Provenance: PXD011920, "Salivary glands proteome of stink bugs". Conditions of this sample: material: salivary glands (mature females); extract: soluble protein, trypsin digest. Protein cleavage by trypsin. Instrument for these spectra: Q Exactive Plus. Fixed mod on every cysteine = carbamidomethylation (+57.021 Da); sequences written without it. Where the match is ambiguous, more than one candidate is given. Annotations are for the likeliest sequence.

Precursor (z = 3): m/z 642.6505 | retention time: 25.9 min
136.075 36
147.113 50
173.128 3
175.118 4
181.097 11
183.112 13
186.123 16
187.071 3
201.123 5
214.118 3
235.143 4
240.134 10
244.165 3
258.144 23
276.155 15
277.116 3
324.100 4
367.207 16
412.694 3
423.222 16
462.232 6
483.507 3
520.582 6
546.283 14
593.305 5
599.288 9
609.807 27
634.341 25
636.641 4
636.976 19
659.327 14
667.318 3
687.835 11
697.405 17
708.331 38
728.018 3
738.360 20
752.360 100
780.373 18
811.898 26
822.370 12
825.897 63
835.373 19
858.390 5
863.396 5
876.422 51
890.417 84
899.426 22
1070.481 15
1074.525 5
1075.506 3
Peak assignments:
147.113  y_1 +K
276.155  y_2 +E
423.222  y_3 +F
835.373  y_7
609.807  y_10++ +NLR
667.318  y_11++ +D
780.373  y_13++ +PE
520.582  y_13+++
367.207  b_3 +(pyro)-QVR
593.305  b_5 +PE
708.331  b_6 +D
822.370  b_7 +N
546.283  b_9++ +LR
659.327  b_11++ +PE
687.835  b_12++ +G
752.360  b_13++ +E
825.897  b_14++ +F
890.417  b_15++ +E
258.144  y_2-H2O
899.426  y_15-NH3++
1074.525  b_9-NH3
183.112  a_2
636.641  p-H2O+++
636.976  p-NH3+++
187.071  int(EG)
277.116  int(EF)
Best hit: (pyro)-QVRPEDNLRPEGEFEK
Probability correct: 0.99
Modifications: cyclisation to pyroglutamate on the N-terminus | Molecular formula: C83H128N24O29 | Precursor mass error: +0.9 ppm | Cleavages seen: 10 of 15 | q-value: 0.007 | Measured neutral mass: 1924.930 Da | Order taken from the database: Q1-R3, P4-E5, L8-R9, P10-E11